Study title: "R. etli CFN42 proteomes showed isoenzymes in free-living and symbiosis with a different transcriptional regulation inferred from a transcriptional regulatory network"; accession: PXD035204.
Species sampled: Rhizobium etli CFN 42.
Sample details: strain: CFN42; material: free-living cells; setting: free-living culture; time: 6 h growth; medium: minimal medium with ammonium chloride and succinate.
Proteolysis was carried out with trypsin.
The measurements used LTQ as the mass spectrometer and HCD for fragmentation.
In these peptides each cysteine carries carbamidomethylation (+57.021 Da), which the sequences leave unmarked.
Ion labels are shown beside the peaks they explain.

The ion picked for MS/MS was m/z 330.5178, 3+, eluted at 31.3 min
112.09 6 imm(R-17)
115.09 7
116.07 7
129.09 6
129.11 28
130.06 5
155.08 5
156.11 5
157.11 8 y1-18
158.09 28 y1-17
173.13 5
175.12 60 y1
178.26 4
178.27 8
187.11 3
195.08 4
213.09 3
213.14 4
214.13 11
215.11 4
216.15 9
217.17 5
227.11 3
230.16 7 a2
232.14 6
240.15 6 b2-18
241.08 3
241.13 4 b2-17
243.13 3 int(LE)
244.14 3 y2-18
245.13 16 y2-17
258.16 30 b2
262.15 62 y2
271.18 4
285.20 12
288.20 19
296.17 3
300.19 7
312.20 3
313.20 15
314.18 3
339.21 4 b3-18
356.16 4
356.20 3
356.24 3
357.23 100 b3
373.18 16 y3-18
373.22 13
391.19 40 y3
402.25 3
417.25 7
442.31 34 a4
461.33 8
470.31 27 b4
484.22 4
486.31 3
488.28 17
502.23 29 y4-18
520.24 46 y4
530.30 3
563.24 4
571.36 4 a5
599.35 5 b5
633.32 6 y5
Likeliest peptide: RTVLEESR
ID confidence: confident, 99%
Modified residues: none | Theoretical neutral mass: 988.5302 Da | Error: +1.4 ppm | Cleavages seen: 6 of 7 | Protein: 30S ribosomal protein S1 (rpsA, Q2KE13) | Protein's organism: Rhizobium etli | Neutral mass: 988.532 Da